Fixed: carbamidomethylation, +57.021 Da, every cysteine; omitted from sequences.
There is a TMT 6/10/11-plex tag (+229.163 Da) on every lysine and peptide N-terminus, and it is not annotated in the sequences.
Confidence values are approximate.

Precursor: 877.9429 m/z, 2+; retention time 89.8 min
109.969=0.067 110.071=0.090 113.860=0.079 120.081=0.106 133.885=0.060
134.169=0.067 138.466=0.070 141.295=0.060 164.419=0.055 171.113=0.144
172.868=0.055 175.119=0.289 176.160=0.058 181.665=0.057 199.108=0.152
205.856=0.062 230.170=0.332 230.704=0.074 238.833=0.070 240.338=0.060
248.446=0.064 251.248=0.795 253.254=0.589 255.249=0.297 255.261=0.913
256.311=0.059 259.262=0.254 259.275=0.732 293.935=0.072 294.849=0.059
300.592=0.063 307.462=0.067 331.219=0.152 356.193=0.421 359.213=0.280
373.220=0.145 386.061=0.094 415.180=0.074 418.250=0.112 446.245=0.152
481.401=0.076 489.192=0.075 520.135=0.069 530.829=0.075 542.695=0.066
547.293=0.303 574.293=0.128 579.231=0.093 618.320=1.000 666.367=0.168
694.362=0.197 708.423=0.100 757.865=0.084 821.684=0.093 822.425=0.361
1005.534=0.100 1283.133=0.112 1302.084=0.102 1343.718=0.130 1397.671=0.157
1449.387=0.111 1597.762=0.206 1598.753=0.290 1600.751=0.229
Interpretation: ESTFQLSDGSTPTR
Reliability: high
Mods: only the fixed ones | Molecular formula: C71[13C]4H120N19[15N]O28 | Monoisotopic mass: 1753.8685 Da | Intensity explained: 34% | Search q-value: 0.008 | From protein: Heparan sulfate proteoglycan 2 (Perlecan) (MGAL_10B082162, A0A8B6H9R0) | Stretches of unproven order: L6-D8, G9-T11, P12-T13
Assignments: 175.119 -> y1; 373.220 -> y3; 618.320 -> y6; 359.213 -> b1; 446.245 -> b2; 547.293 -> b3; 694.362 -> b4; 822.425 -> b5; 356.193 -> y3-NH3; 331.219 -> a1; 418.250 -> a2; 666.367 -> a4; 120.081 -> Imm-F; 230.170 -> cleaved tag

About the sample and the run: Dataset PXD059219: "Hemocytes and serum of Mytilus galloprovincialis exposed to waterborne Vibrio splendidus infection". The sample comes from Mytilus galloprovincialis. The sample: run type: fraction series; material: hemocytes; tmt mix: 5 control and 5 Vibrio splendidus infected pools; fraction: high pH fraction 3. Enzyme used for proteolysis: trypsin. For these measurements the instrument was LTQ Orbitrap Elite.